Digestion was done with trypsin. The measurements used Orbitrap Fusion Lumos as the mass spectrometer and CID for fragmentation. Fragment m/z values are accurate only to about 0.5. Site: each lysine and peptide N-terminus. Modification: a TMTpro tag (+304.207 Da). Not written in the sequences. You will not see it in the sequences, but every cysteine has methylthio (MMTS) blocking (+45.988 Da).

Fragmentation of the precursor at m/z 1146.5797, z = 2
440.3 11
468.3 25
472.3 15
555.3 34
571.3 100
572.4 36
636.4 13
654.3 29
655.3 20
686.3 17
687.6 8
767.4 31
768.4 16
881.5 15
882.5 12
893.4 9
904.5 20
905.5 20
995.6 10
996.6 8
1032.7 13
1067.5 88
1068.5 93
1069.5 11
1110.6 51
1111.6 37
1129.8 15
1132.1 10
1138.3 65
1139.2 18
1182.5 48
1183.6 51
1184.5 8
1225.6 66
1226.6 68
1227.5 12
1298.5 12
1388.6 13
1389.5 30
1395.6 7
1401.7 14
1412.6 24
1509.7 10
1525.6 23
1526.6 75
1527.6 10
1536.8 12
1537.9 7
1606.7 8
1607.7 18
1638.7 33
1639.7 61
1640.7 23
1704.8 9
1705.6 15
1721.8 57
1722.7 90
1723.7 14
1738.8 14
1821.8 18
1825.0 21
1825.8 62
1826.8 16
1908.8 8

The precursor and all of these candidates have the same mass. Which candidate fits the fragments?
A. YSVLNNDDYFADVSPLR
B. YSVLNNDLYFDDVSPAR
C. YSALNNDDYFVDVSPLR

A, peptide YSVLNNDDYFADVSPLR.

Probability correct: 99%
Peak identities: [(440.3, "a1+"), (468.3, "b1+"), (472.3, "y4+"), (555.3, "b2+"), (571.3, "y5+"), (572.4, "y5+ 13C"), (636.4, "b3-H2O+"), (654.3, "b3+"), (686.3, "y6+"), (767.4, "b4+"), (768.4, "b4+ 13C"), (881.5, "b5+"), (904.5, "y8+"), (995.6, "b6+"), (996.6, "b6+ 13C"), (1067.5, "y9+"), (1110.6, "b7+"), (1111.6, "b7+ 13C"), (1182.5, "y10+"), (1225.6, "b8+"), (1388.6, "b9+"), (1525.6, "y13+"), (1606.7, "b11+"), (1638.7, "y14+"), (1704.8, "b12-NH3+"), (1721.8, "b12+"), (1825.0, "y16+")]